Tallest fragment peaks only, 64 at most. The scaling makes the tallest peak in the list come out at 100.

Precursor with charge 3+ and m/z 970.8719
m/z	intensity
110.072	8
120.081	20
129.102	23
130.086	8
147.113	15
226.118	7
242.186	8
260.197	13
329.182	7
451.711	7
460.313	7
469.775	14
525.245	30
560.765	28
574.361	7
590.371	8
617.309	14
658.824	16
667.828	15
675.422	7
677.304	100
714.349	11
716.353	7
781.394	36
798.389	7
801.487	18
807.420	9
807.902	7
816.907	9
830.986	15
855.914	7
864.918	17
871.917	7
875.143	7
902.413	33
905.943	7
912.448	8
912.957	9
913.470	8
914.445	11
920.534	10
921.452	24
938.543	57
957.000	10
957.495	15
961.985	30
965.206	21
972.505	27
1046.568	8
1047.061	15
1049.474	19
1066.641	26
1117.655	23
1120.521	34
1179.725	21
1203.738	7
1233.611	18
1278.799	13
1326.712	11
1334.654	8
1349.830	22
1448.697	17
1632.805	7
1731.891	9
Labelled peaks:
y1 +K	147.113
y2 +I	260.197
y4 +SL	460.313
y5 +N	574.361
y7 +NL	801.487
y8 +H	938.543
y8²⁺	469.775
y9 +K	1066.641
y10 +L	1179.725
y10²⁺	590.371
y11 +V	1278.799
y12 +A	1349.830
y12²⁺	675.422
y20²⁺	1117.655
b5	677.304
b7 +PQ	902.413
b7²⁺	451.711
b8 +F	1049.474
b8²⁺	525.245
b9 +A	1120.521
b9²⁺	560.765
b10 +L	1233.611
b10²⁺	617.309
b11 +T	1334.654
b11²⁺	667.828
b12 +N	1448.697
b13²⁺ +I	781.394
b14 +A	1632.805
b14²⁺	816.907
b15 +V	1731.891
y1-H2O	129.102
y1-NH3	130.086
y2-H2O	242.186
y8-H2O	920.534
y15-NH3²⁺	830.986
b11-H2O²⁺	658.824
b14-H2O²⁺	807.902
b18-H2O²⁺	1046.568
b18-NH3²⁺	1047.061
parent-NH3³⁺	965.206
internal-PQ	226.118
internal-LTN	329.182
imm. H	110.072
imm. F	120.081
Possible identities:
1. (pyro)-QFRFDPQFALTNIAVLKHNLNSLIK - very high, 99%
Chemical formula: C136H212N36O35; Calculated monoisotopic mass: 2909.5916 Da; Intensity explained: 77%; Bonds covered: 17 of 24; Protein: HLA class II histocompatibility antigen, DQ alpha 1 chain (HLA-DQA1, P01909); Protein positions: 76-100; Order not shown by the fragments: Q1-D5, P6-Q7, N19-L20, S22-L23

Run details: Source organism: Homo sapiens. Digestion protease: trypsin. Fragmentation method: HCD.